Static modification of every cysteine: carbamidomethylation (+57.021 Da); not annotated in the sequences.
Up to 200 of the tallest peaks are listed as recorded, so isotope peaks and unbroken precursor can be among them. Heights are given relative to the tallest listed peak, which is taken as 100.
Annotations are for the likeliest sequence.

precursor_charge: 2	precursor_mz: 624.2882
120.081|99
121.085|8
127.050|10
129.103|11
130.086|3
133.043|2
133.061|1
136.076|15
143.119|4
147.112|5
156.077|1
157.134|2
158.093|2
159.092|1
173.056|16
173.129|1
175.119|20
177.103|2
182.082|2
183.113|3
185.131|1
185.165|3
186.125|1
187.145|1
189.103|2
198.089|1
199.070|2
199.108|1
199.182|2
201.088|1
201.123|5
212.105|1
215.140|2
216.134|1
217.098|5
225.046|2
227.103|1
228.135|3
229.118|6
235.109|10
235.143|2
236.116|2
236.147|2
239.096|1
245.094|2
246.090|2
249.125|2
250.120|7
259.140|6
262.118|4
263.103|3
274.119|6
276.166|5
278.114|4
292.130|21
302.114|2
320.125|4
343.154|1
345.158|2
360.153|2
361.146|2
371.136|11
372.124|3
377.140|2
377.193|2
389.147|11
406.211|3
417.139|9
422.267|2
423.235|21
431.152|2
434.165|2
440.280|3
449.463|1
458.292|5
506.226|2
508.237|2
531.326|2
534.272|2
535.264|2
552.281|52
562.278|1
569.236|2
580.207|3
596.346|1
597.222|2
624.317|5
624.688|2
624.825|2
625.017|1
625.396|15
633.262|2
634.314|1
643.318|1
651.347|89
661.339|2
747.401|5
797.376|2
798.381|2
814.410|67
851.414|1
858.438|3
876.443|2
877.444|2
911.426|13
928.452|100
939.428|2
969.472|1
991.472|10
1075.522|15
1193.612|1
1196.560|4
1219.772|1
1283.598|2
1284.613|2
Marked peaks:
  175.119 y1
  276.166 y2
  423.235 y3
  552.281 y4
  651.347 y5
  814.410 y6
  928.452 y7
  1075.522 y8
  173.056 b2
  320.125 b3
  434.165 b4
  158.093 y1-NH3
  259.140 y2-NH3
  406.211 y3-NH3
  534.272 y4-H2O
  634.314 y5-NH3
  797.376 y6-NH3
  911.426 y7-NH3
  302.114 b3-H2O
  417.139 b4-NH3
  580.207 b5-NH3
  292.130 a3
  201.123 int. VE-CO
  229.118 int. VE
  235.109 int. N[+0.9840]F-CO
  249.125 int. FT
  250.120 int. NY-CO
  262.118 int. FN
  263.103 int. N[+0.9840]F
  278.114 int. NY
  506.226 int. NYVE
  120.081 immonium F
  136.076 immonium Y
  121.085 immonium F M+1
  798.381 y6-NH3 M+1
Sequences that fit: {"GN[+0.9840]FNYVEFTR": "98%"}
Modifications: deamidation on N2 | Chemical formula: C57H78N14O18 | Calculated monoisotopic mass: 1246.5619 Da | Matched intensity: 73% | Bonds covered: 8 of 9 | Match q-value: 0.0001 | Neutral mass: 1246.562 Da | Order not fixed by the main ion series: G1-N2

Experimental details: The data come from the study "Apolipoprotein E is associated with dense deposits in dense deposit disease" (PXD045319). The sample was prepared from Homo sapiens. Experimental condition: material: laser-microdissected glomeruli (FFPE kidney biopsy). The peptides come from proteins digested with trypsin.